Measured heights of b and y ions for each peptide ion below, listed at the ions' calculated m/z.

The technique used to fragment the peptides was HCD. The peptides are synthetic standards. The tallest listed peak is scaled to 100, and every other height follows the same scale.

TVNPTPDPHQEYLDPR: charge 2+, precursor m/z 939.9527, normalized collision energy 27
```text
175.119: 3 "y1";
201.123: 3 "b2";
272.172: 100 "y2";
315.166: 6 "b3";
577.783: 3 "y9²⁺";
683.823: 7 "y11²⁺";
782.873: 11 "y13²⁺";
839.895: 9 "y14²⁺";
1154.559: 15 "y9";
1366.639: 17 "y11";
1564.739: 6 "y13";
1607.734: 38 "b14"
```

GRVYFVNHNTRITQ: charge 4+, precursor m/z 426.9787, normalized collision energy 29
```text
147.076: 49 "y1";
214.130: 42 "b2";
248.124: 8 "y2";
312.169: 5 "b5²⁺";
313.198: 64 "b3";
366.704: 4 "y6²⁺";
418.724: 5 "b7²⁺";
435.233: 49 "y7²⁺";
448.902: 29 "b11³⁺";
476.262: 100 "b4";
486.597: 6 "b12³⁺";
492.254: 38 "y8²⁺";
520.279: 34 "b13³⁺";
541.789: 51 "y9²⁺";
615.323: 27 "y10²⁺";
618.357: 30 "y5";
623.330: 55 "b5";
722.398: 10 "b6";
732.400: 27 "y6";
836.441: 20 "b7";
869.459: 11 "y7";
983.502: 7 "y8"
```

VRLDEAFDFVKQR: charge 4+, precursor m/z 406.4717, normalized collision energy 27
```text
175.119: 6 "y1";
185.134: 1 "b3²⁺";
216.140: 2 "y3²⁺";
242.648: 8 "b4²⁺";
256.177: 16 "b2";
265.674: 4 "y4²⁺";
303.178: 13 "y2";
307.169: 6 "b5²⁺";
313.840: 6 "y7³⁺";
337.519: 1 "y8³⁺";
339.208: 31 "y5²⁺";
342.687: 1 "b6²⁺";
369.261: 6 "b3";
396.722: 45 "y6²⁺";
431.272: 38 "y3";
470.256: 100 "y7²⁺";
484.288: 53 "b4";
505.775: 47 "y8²⁺";
508.604: 19 "y12³⁺";
530.341: 27 "y4";
570.296: 9 "y9²⁺";
613.330: 48 "b5";
627.809: 4 "y10²⁺";
677.409: 21 "y5";
684.367: 9 "b6";
792.436: 21 "y6";
831.436: 1 "b7";
939.505: 2 "y7"
```

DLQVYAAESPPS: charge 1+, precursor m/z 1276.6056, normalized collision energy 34
```text
203.103: 26 "y2";
229.118: 13 "b2";
300.155: 100 "y3";
357.177: 64 "b3";
387.187: 7 "y4";
456.245: 42 "b4";
587.267: 2 "y6";
619.309: 13 "b5";
690.346: 19 "b6";
761.383: 11 "b7";
890.425: 5 "b8";
977.457: 3 "b9"
```

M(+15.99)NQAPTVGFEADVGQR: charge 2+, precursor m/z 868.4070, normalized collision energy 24
```text
175.119: 2 "y1";
262.086: 19 "b2";
303.178: 1 "y2";
360.199: 11 "y3";
390.144: 43 "b3";
459.267: 10 "y4";
461.181: 81 "b4";
539.270: 1 "y10²⁺";
558.234: 1 "b5";
574.294: 5 "y5";
589.794: 1 "y11²⁺";
638.320: 10 "y12²⁺";
645.331: 6 "y6";
659.282: 3 "b6";
673.839: 4 "y13²⁺";
737.868: 3 "y14²⁺";
758.350: 14 "b7";
774.374: 7 "y7";
794.889: 1 "y15²⁺";
815.372: 2 "b8";
921.442: 6 "y8";
962.440: 2 "b9";
978.464: 48 "y9";
1077.532: 7 "y10";
1091.483: 1 "b10";
1162.520: 1 "b11";
1178.580: 4 "y11";
1275.633: 100 "y12";
1277.547: 1 "b12";
1346.670: 21 "y13";
1376.615: 2 "b13";
1474.729: 3 "y14";
1561.695: 1 "b15";
1588.771: 1 "y15"
```